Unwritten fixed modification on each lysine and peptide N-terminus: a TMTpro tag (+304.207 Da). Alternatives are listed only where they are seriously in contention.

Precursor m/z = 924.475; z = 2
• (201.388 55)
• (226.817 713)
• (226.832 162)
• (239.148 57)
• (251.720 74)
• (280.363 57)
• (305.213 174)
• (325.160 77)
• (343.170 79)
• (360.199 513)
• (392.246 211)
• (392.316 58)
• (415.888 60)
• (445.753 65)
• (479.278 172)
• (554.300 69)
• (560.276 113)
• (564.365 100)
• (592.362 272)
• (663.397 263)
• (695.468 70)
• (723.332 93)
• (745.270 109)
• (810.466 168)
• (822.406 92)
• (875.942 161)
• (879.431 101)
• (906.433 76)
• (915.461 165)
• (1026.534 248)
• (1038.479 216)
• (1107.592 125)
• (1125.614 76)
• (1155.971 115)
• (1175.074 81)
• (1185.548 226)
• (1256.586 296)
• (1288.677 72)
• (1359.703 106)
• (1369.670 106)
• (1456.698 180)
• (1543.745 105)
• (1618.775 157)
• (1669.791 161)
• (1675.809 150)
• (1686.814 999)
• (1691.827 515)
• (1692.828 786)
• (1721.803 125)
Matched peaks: 360.199 [y3 +GQR] | 560.276 [y5 +AE] | 723.332 [y6 +Y] | 822.406 [y7 +V] | 1038.479 [y9 +DT] | 1185.548 [y10 +F] | 1256.586 [y11 +A] | 1369.670 [y12 +L] | 1456.698 [y13 +S] | 392.246 [b1 +S] | 479.278 [b2 +S] | 592.362 [b3 +L] | 663.397 [b4 +A] | 810.466 [b5 +F] | 1026.534 [b7 +DT] | 1125.614 [b8 +V] | 1288.677 [b9 +Y] | 1359.703 [b10 +A] | 343.170 [y3-NH3] | 906.433 [y8-NH3] | 1107.592 [b8-H2O] | 564.365 [a3] | 915.461 [parent-H2O^2] | 305.213 [cleaved tag]
Top hit: SSLAFDTVYAEGQR, 0.99
PTMs: only the fixed ones
Elemental formula: C75[13C]7H127N19[15N]2O27
Monoisotopic mass: 1846.9386 Da
Explained intensity: 45%
Backbone bonds with an ion: 10 of 13
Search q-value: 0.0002
Observed mass: 1846.935 Da

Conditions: Derived from Bdellovibrio bacteriovorus HD100. Experimental condition: strain: HD100 and K-12 MG1655; material: cell pellet; genotype: wild type; medium: Ca/HEPES buffer. The digest was prepared with trypsin. What were the spectra measured on? Orbitrap Fusion Lumos.